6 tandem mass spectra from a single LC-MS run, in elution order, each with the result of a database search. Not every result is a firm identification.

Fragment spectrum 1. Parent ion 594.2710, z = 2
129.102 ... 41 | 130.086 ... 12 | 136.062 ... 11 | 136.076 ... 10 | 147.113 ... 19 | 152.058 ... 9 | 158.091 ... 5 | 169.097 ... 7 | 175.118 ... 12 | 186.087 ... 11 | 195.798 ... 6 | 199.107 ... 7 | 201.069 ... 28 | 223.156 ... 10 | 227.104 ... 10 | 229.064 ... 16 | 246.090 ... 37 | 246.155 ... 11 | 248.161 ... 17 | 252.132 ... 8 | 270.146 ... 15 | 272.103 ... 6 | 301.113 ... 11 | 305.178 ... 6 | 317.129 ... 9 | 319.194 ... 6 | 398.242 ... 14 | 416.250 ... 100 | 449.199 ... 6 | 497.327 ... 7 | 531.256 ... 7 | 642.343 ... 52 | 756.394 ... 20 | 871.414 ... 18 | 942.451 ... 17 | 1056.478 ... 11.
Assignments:
147.113,y1+ +K
248.161,y2+ +T
319.194,y3+ +A
416.250,y4+ +P
642.343,y6+ +PE
756.394,y7+ +N
871.414,y8+ +D
942.451,y9+ +A
1056.478,y10+ +N
246.090,b2+ +MN
317.129,b3+ +A
129.102,y1-H2O+
130.086,y1-NH3+
398.242,y4-H2O+
229.064,b2-NH3+
158.091,int NA-CO
169.097,int PA
186.087,int NA
199.107,int PE-CO
227.104,int PE
252.132,int PAT-H2O
270.146,int PAT
301.113,int NAD
Plausible peptides:
- MNADNPEPATK [firm, 99%]
Modifications: none
Formula: C48H78N14O19S
Bonds covered: 9 of 10
Protein match: Acetylglutamate kinase (argB, Q1LS50)
Species: Cupriavidus metallidurans

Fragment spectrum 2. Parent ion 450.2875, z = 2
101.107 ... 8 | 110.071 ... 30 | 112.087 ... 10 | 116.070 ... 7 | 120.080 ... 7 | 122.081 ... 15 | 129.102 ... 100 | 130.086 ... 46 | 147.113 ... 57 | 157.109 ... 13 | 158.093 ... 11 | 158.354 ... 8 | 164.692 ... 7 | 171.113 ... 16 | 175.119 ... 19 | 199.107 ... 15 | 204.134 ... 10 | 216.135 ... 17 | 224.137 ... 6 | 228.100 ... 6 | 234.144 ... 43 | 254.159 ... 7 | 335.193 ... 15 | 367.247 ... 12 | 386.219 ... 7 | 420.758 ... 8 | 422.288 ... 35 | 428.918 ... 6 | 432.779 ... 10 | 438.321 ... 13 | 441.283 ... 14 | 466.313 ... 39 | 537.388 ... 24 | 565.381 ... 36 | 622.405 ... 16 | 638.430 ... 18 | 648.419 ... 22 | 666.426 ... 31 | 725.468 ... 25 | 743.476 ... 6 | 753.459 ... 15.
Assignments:
147.113,y1+ +K
234.144,y2+ +S
335.193,y3+ +T
743.476,y7+
254.159,b2+ +RP
367.247,b3+ +L
466.313,b4+ +V
565.381,b5+ +V
666.426,b6+ +T
753.459,b7+ +S
129.102,y1-H2O+
130.086,y1-NH3+
216.135,y2-H2O+
648.419,b6-H2O+
438.321,a4+
537.388,a5+
638.430,a6+
725.468,a7+
441.283,prec-H2O++
101.107,imm(K)
112.087,imm(R-NH3)
Plausible peptides:
- RPLVVTSK [firm, 99%]
Modifications: none
Formula: C40H74N12O11
Bonds covered: 7 of 7
Protein match: Extra-cytoplasmic Solute Receptor (bug, Q1LLH4)
Species: Cupriavidus metallidurans

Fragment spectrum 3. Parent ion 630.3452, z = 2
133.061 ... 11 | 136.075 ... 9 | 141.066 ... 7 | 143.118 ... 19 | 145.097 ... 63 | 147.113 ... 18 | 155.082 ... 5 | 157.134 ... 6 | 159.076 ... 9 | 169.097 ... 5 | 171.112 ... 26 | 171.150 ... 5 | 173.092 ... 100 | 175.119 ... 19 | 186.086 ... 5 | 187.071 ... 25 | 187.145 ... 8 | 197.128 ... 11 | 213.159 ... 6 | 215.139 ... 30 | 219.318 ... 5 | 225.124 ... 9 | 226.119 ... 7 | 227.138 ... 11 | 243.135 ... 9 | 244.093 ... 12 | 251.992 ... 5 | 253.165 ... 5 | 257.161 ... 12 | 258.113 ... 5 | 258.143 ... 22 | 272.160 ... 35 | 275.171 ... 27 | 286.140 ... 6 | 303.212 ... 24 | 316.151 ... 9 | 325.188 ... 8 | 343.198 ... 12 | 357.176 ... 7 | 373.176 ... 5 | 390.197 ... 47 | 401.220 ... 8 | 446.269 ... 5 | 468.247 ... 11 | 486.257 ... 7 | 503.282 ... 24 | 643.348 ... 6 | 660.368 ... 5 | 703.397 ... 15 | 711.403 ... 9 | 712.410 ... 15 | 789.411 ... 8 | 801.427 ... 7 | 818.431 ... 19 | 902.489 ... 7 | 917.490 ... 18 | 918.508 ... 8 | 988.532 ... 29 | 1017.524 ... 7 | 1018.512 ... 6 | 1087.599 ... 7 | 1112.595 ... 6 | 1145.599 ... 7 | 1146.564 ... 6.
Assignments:
147.113,y1+ +K
275.171,y2+ +Q
390.197,y3+ +N[+0.9840]
503.282,y4+ +I
703.397,y6+ +SI
818.431,y7+ +D
917.490,y8+ +V
988.532,y9+ +A
1087.599,y10+ +V
173.092,b2+ +TA
272.160,b3+ +V
343.198,b4+ +A
257.161,y2-H2O+
258.143,y2-NH3+
373.176,y3-NH3+
486.257,y4-NH3+
155.082,b2-H2O+
325.188,b4-H2O+
145.097,a2+
143.118,int AV-CO
171.112,int AV
244.093,int N[+0.9840]Q
286.140,int AVD
316.151,int DSI
357.176,int IN[+0.9840]Q
Plausible peptides:
- TAVAVDSIIN[+0.9840]QK [firm, 99%]
Modifications: deamidation on N10
Formula: C54H94N14O20
Bonds covered: 9 of 11
Protein match: ATP synthase subunit alpha (atpA, Q1LHK8)
Species: Cupriavidus metallidurans

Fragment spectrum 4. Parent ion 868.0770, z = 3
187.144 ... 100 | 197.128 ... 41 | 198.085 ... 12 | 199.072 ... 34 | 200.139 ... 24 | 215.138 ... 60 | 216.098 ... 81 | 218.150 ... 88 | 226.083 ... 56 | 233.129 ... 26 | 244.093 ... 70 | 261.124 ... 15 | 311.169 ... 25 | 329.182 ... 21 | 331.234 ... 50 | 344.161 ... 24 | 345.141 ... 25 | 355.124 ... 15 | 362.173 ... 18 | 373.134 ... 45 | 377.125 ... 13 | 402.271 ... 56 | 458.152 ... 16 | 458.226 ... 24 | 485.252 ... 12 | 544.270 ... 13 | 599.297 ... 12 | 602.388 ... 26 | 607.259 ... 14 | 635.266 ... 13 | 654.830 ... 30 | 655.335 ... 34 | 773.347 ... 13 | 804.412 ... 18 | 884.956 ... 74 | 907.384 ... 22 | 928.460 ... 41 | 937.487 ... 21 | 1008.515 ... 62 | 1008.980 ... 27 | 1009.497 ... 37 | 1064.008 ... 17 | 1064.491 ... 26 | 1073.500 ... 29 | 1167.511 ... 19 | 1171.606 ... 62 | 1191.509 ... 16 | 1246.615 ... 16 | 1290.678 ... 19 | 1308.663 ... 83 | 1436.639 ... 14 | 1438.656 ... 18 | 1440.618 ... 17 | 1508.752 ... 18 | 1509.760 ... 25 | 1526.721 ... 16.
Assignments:
218.150,y2+ +AK
331.234,y3+ +L
402.271,y4+ +A
602.388,y6+ +TV
937.487,y8+ +YD[+57.0215]
1171.606,y10+ +YA
1308.663,y11+ +H
654.830,y11++
1508.752,y13+ +TV
884.956,y15++ +PY
928.460,y16++ +S
215.138,b2+ +LT
329.182,b3+ +N
458.226,b4+ +E
200.139,y2-H2O+
1064.008,y18-H2O++
1064.491,y18-NH3++
197.128,b2-H2O+
311.169,b3-H2O+
187.144,a2+
198.085,int TN-H2O
216.098,int TN
226.083,int NE-H2O
233.129,int PY-CO
244.093,int NE
261.124,int PY
344.161,int PYT-H2O
345.141,int TNE
355.124,int NEE-H2O
362.173,int PYT
373.134,int NEE
655.335,y11++ isotope
1509.760,y13+ isotope
Plausible peptides:
- LTNEEC[+57.0215]SPYTVHYAYD[+57.0215]TVALAK [fair, 70%]

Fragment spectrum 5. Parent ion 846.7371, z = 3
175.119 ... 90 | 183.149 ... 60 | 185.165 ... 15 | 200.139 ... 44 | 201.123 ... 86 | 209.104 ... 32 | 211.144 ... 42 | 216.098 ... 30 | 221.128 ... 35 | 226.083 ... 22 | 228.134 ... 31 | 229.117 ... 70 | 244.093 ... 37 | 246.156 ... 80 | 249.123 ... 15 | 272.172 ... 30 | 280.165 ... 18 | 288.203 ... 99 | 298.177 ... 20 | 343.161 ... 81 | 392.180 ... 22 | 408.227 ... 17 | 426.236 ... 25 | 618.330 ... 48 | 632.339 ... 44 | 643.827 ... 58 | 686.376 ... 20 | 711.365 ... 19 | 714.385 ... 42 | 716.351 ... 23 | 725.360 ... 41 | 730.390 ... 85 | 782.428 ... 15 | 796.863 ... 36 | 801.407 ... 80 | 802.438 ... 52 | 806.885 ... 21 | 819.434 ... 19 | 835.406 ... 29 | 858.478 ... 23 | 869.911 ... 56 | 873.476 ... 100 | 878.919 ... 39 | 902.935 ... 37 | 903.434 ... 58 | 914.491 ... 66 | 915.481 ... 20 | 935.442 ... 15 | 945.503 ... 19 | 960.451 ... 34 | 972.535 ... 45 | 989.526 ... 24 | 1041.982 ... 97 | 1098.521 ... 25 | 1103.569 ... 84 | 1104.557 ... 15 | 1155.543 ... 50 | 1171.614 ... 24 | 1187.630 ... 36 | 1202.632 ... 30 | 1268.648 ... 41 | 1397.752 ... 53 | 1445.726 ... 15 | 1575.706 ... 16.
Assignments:
175.119,y1+ +R
618.330,y5+
796.863,y12++
902.935,y14++ +LV
960.451,y15++ +D
1041.982,y16++ +Y
1098.521,y17++ +I
1155.543,y18++ +N
229.117,b2+ +VE
343.161,b3+ +N
201.123,a2+
392.180,int IYD
903.434,y14++ isotope
Plausible peptides:
- VENIYDLVWTEWQEN[+0.9840]GETRR [good, 85%]
Modifications: deamidation on N15
Formula: C112H164N30O38
Bonds covered: 8 of 19
Protein match: Glycine--tRNA ligase alpha subunit (glyQ, Q1LR92)
Species: Cupriavidus metallidurans

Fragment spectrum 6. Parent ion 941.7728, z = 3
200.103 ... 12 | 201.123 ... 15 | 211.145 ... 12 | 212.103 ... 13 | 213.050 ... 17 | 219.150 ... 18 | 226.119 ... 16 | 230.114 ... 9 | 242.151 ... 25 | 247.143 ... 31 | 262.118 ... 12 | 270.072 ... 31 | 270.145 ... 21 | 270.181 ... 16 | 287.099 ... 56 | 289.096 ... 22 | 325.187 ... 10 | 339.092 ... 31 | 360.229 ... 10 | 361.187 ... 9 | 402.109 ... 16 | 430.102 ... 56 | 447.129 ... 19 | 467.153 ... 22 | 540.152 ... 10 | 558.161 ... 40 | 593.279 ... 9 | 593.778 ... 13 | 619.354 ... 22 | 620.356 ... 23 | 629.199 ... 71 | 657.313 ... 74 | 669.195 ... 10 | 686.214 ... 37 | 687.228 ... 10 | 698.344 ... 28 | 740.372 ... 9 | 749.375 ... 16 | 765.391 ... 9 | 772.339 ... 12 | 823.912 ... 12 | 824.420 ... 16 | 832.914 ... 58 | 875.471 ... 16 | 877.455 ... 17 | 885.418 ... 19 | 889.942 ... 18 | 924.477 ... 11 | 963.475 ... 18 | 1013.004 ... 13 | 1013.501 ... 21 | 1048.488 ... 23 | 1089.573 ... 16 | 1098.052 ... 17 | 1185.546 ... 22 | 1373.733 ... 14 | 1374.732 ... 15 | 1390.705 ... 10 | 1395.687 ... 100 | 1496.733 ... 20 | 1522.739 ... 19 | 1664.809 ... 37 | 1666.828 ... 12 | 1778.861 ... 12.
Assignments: none made
Plausible peptides: no confident match

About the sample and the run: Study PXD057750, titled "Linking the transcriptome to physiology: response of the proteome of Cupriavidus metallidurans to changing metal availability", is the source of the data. Taxon: Cupriavidus metallidurans CH34. Recorded for this sample: medium: Tris-buffered mineral salt medium with sodium gluconate. Proteolysis: trypsin. The instrument was Orbitrap Exploris 480, and the fragmentation method was HCD.